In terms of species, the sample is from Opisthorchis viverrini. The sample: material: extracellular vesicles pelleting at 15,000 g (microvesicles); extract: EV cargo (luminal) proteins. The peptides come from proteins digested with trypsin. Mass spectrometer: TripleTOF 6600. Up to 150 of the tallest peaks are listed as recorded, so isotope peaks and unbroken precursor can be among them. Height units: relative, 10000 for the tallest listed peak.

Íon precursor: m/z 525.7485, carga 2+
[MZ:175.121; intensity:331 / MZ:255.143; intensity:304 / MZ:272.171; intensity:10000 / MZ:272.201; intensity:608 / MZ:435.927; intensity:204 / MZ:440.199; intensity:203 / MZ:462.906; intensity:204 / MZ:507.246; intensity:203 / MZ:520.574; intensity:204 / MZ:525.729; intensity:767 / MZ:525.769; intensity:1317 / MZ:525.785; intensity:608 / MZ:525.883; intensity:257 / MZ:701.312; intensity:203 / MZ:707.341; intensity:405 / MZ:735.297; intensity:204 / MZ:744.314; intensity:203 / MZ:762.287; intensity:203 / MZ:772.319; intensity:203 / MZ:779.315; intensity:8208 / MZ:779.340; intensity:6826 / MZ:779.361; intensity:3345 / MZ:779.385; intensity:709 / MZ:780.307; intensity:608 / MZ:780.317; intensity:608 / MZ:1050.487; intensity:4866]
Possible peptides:
* [+42.0106]-QTSEQYPR (65%)
Assigned peaks: 175.121: y1, 255.143: y2-NH3, 272.171: y2, 762.287: b6-NH3, 779.315: b6, 779.361: y6, 1050.487: p